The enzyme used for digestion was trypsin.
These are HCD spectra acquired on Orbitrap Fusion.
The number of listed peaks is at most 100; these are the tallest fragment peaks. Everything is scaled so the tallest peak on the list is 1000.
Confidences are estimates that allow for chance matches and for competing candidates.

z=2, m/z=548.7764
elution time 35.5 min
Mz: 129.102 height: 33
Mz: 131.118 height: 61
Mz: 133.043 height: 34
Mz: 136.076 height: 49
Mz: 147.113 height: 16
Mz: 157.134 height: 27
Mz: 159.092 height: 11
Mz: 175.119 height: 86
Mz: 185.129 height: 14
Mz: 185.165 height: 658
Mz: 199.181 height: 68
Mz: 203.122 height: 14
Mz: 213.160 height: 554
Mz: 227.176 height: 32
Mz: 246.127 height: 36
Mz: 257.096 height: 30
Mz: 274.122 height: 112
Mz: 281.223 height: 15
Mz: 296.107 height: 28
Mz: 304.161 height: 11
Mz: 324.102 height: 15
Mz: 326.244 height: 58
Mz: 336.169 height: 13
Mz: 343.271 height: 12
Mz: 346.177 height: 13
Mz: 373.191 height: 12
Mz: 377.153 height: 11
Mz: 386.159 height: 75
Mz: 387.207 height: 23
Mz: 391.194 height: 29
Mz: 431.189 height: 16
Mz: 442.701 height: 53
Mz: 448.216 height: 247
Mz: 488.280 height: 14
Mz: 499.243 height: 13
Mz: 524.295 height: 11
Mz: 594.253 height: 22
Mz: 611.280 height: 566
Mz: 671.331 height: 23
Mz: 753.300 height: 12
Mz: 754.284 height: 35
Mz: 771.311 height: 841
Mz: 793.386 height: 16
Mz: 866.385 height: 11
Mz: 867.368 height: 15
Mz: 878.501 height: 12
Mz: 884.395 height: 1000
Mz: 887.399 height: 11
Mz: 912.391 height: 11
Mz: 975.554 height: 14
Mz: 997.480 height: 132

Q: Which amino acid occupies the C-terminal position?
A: Residue: arginine (R).

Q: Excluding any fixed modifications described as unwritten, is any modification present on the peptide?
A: Modified: yes (carbamidomethylation on C4).

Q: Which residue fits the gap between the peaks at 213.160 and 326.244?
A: Observed 113.084, residue mass 113.084, matched to leucine or isoleucine (L/I).

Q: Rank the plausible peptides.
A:
1. VLLC(+57.02)YGSER: high, 99%

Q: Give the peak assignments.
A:
133.043 Imm-C(cam)
136.076 Imm-Y
175.119 y1
185.165 a2
199.181 internal-LL-CO
213.160 b2
227.176 internal-LL
246.127 internal-LC(+57.02)-CO
274.122 internal-LC(+57.02)
296.107 internal-C(+57.02)Y-CO
304.161 y2
324.102 internal-C(+57.02)Y
326.244 b3
377.153 y6-H2O++
386.159 y6++
387.207 internal-LLC(+57.02)
391.194 y3
431.189 y4-NH3
442.701 y7++
448.216 y4
499.243 y8++
594.253 y5-NH3
611.280 y5
753.300 y6-H2O
754.284 y6-NH3
771.311 y6
793.386 b7
866.385 y7-H2O
867.368 y7-NH3
884.395 y7
997.480 y8

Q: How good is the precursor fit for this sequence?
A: The mass error is 0.0 ppm, as the calculated m/z is 548.7764.